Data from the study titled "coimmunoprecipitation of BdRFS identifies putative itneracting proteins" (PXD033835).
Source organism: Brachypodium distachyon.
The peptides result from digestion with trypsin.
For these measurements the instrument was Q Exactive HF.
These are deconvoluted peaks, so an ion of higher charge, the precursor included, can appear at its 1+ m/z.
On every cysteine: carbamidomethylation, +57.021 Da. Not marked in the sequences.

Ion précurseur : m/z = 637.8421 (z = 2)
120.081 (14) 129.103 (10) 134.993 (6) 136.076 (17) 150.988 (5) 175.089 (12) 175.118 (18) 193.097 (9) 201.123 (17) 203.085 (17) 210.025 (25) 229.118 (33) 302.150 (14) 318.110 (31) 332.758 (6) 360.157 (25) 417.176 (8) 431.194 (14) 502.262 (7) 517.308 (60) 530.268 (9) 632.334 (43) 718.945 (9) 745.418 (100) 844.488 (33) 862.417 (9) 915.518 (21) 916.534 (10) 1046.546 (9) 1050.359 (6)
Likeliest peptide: LDMAVLDGSVVR
Confidence: confident
PTMs: none
Monoisotopic mass: 1273.6700 Da
Bonds covered: 7 of 11
Observed mass: 1273.670 Da
Residues whose order the peaks leave open: L1-D2, G8-V11
Peaks accounted for: 175.12 [y1], 517.31 [y5], 632.33 [y6], 745.42 [y7], 844.49 [y8], 915.52 [y9], 229.12 [b2], 360.16 [b3], 431.19 [b4], 530.27 [b5], 201.12 [a2], 175.09 [int(MA-28)], 203.09 [int(MA)], 302.15 [int(MAV)], 318.11 [int(DMA)], 417.18 [int(DMAV)]